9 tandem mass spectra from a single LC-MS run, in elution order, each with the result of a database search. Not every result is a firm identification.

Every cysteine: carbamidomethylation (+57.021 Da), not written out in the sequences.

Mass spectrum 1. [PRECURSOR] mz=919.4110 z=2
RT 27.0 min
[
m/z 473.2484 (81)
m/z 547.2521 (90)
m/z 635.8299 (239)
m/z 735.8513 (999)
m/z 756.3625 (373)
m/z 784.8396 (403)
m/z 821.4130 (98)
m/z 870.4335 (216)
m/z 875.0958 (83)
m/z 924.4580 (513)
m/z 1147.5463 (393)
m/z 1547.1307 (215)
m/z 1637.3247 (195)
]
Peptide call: TPAPPEPGS(+79.97)PAPGEGPSGR
Chance of being right: 90%
Modifications: phosphorylation on S9 | Monoisotopic mass: 1836.8044 Da | Backbone bonds with an ion: 4 of 18
Annotation: 735.85 -> y16-H3PO4++ | 924.46 -> y10 | 784.84 -> y16++ | 1147.55 -> y13-H3PO4 | 756.36 -> y8 | 870.43 -> precursor-H3PO4++ | 473.25 -> y5

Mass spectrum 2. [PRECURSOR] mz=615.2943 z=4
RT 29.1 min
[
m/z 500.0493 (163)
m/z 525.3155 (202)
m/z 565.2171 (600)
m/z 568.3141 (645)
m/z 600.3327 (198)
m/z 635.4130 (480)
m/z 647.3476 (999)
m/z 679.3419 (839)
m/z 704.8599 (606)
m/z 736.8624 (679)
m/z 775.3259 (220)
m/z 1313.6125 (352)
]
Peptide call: SRS(+79.97)PGPPQVDGTPTM(+15.99)SLERPPR
Chance of being right: 50%
Alternatives: S(+79.97)RSPGPPQVDGTPTM(+15.99)SLERPPR, 10%; something unlisted, 40%
The doubt is over which residue is modified.
Annotation for the leading candidate: 647.35 -> y12-CH4SO++ | 679.34 -> y12++ | 736.86 -> y13++ | 704.86 -> y13-CH4SO++ | 565.22 -> b5 | 525.32 -> y4

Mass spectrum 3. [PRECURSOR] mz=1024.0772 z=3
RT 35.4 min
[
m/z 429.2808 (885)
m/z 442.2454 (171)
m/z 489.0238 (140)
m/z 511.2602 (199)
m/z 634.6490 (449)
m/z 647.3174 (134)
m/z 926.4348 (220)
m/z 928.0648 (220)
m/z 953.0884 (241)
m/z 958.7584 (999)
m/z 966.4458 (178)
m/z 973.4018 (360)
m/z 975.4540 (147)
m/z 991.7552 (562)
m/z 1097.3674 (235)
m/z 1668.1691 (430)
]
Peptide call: GRLDS(+79.97)SEMDHSENEDYTMSS(+79.97)PLPGKK
Chance of being right: 20%
Alternatives: GRLDS(+79.97)SEMDHSENEDYTMS(+79.97)SPLPGKK, 10%; GRLDSS(+79.97)EMDHSENEDYTMSS(+79.97)PLPGKK, 5%; GRLDS(+79.97)SEMDHS(+79.97)ENEDYTMSSPLPGKK, 5%; something unlisted, 60%
The doubt is over which residue is modified.
Annotation for the leading candidate: 429.28 -> y4 | 973.40 -> b9-H3PO4 | 511.26 -> b5-H3PO4 | 442.25 -> b4

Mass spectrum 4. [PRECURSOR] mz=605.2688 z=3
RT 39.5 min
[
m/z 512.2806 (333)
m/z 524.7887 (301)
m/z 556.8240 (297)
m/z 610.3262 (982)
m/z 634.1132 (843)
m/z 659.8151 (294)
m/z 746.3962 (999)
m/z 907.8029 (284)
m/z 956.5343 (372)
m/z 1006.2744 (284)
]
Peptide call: TLS(+79.97)DPPS(+79.97)PLPHGPPNK
Chance of being right: 50%
Alternatives: T(+79.97)LSDPPS(+79.97)PLPHGPPNK, 40%
The doubt is over which residue is modified.
Annotation for the leading candidate: 746.40 -> y7 | 610.33 -> y12-H3PO4++ | 956.53 -> y9 | 512.28 -> y5

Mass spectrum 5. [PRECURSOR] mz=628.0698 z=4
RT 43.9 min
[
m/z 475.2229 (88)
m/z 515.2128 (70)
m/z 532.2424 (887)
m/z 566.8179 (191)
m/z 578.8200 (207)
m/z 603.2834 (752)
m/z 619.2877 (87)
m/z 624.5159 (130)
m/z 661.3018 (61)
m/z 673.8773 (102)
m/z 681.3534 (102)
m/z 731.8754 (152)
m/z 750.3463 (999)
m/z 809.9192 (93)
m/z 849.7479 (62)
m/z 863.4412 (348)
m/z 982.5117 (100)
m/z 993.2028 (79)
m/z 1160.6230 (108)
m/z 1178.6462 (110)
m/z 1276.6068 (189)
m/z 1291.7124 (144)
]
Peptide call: GVTIPYRPKPSSS(+79.97)PVIFAGGQDR
Chance of being right: 30%
Alternatives: GVTIPYRPKPSS(+79.97)SPVIFAGGQDR, 10%; GVTIPYRPKPS(+79.97)SSPVIFAGGQDR, 5%; GVT(+79.97)IPYRPKPSSSPVIFAGGQDR, 5%; something unlisted, 50%
The doubt is over which residue is modified.
Annotation for the leading candidate: 750.35 -> y7 | 532.24 -> y5 | 603.28 -> y6 | 863.44 -> y8 | 1178.65 -> b11-H2O | 475.22 -> y4 | 515.21 -> y5-NH3

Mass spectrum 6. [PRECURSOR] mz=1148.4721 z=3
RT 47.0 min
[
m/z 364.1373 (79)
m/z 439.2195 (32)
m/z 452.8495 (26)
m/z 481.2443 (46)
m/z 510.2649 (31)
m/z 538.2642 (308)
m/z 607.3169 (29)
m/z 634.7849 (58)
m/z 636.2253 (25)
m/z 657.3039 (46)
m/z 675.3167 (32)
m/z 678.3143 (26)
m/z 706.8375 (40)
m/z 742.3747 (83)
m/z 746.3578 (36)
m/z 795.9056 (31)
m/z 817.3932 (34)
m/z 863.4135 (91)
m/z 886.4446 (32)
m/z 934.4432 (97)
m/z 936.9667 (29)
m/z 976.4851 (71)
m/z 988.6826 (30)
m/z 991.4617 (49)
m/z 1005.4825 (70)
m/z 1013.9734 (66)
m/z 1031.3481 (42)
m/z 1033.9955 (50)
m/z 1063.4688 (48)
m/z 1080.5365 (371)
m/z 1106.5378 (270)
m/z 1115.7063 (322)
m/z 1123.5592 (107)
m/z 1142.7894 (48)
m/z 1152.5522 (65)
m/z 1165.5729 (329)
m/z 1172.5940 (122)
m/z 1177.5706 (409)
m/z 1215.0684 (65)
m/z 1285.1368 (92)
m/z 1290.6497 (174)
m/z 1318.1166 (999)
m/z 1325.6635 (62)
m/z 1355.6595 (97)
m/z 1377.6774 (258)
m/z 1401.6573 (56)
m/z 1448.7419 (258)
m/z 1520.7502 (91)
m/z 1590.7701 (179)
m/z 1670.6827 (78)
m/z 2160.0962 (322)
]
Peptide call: RGS(+79.97)DASDFDLLETQSACSDTSESSAAGGQGNSR
Chance of being right: 15%
Alternatives: RGSDAS(+79.97)DFDLLETQSACSDTSESSAAGGQGNSR, 10%; RGSDASDFDLLETQS(+79.97)ACSDTSESSAAGGQGNSR, 10%; RGSDASDFDLLET(+79.97)QSACSDTSESSAAGGQGNSR, 5%; something unlisted, 60%
The doubt is over which residue is modified.
Annotation for the leading candidate: 1670.68 -> y17 | 991.46 -> y11 | 1142.79 -> precursor-NH3+++ | 657.30 -> y7-H2O | 1031.35 -> b9 | 746.36 -> y8 | 817.39 -> y9 | 675.32 -> y7 | 636.23 -> b6-H2O

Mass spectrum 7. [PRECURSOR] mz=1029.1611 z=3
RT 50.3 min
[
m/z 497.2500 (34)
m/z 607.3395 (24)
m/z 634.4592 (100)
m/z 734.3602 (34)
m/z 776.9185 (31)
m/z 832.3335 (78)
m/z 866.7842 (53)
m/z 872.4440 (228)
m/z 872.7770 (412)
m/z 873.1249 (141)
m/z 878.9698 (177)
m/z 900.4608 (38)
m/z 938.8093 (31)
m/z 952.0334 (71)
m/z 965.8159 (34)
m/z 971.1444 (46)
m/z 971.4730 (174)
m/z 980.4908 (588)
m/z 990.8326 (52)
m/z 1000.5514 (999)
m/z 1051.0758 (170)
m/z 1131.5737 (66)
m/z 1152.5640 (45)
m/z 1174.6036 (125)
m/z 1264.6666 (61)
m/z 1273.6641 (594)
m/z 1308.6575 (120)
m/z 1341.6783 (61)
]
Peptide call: SS(+79.97)PTSPTSCTPPPRPPVLEEWTSAAKPK
Chance of being right: 25%
Alternatives: SSPTS(+79.97)PTSCTPPPRPPVLEEWTSAAKPK, 25%; S(+79.97)SPTSPTSCTPPPRPPVLEEWTSAAKPK, 5%; something unlisted, 45%
The doubt is over which residue is modified.
Annotation for the leading candidate: 1000.55 -> y18++ | 1273.66 -> y23++ | 1051.08 -> y19++ | 1174.60 -> y21++ | 1308.66 -> y24-NH3++ | 952.03 -> y17++ | 1264.67 -> y23-H2O++ | 1341.68 -> y12-NH3 | 776.92 -> y14++

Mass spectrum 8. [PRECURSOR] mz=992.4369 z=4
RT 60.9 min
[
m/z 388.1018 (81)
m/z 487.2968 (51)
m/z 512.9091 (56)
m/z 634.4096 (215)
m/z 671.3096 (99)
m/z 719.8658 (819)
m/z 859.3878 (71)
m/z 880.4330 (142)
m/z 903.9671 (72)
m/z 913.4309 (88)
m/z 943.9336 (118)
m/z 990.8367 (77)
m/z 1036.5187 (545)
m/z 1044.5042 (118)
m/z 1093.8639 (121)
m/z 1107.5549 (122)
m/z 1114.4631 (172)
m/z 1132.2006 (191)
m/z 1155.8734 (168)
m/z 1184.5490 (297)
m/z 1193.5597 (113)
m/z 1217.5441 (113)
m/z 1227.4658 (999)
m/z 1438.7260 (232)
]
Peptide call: (+42.01)-M(+15.99)ESADFYEAEPRPPMSSHLQS(+79.97)PPHAPSSAAFGFPR
Chance of being right: 25%
Alternatives: (+42.01)-M(+15.99)ESADFY(+79.97)EAEPRPPMSSHLQSPPHAPSSAAFGFPR, 15%; (+42.01)-M(+15.99)ES(+79.97)ADFYEAEPRPPMSSHLQSPPHAPSSAAFGFPR, 10%; something unlisted, 50%
The doubt is over which residue is modified.
Annotation for the leading candidate: 719.87 -> y14++ | 1036.52 -> y10 | 1184.55 -> y22-H2O++ | 1438.73 -> y14 | 880.43 -> y24+++ | 1107.55 -> y11 | 1193.56 -> y22++

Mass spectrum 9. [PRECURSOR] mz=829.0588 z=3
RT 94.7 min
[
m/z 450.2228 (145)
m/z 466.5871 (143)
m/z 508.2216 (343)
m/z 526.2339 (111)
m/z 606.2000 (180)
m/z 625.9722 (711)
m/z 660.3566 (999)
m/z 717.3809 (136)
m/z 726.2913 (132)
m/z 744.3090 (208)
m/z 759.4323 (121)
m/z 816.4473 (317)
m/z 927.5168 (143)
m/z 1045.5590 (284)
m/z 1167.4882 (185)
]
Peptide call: (-17.03)-QFS(+79.97)PTMSPTLSSITQGVPLDTSK
Chance of being right: 65%
Alternatives: (-17.03)-QFSPTMS(+79.97)PTLSSITQGVPLDTSK, 15%; (-17.03)-QFSPT(+79.97)MSPTLSSITQGVPLDTSK, 5%; something unlisted, 15%
The doubt is over which residue is modified.
Annotation for the leading candidate: 660.36 -> y6 | 816.45 -> y8 | 1045.56 -> y10 | 744.31 -> b7-H3PO4 | 606.20 -> b5-H2O | 450.22 -> y4 | 759.43 -> y7 | 526.23 -> b5-H3PO4

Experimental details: The sample was obtained from Homo sapiens. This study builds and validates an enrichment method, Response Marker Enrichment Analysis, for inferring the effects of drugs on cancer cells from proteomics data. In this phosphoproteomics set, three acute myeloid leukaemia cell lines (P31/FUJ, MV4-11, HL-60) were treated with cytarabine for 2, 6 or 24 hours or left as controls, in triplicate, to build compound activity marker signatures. Sample details: strain: MV4-11; material: acute myeloid leukaemia cell line cells; health: acute myeloid leukaemia; treatment: cytarabine; dose: 2 µM; time: 6 h; extract: phosphopeptide enrichment (TiO2). Proteins were proteolysed with trypsin. Instrument of acquisition: Q Exactive.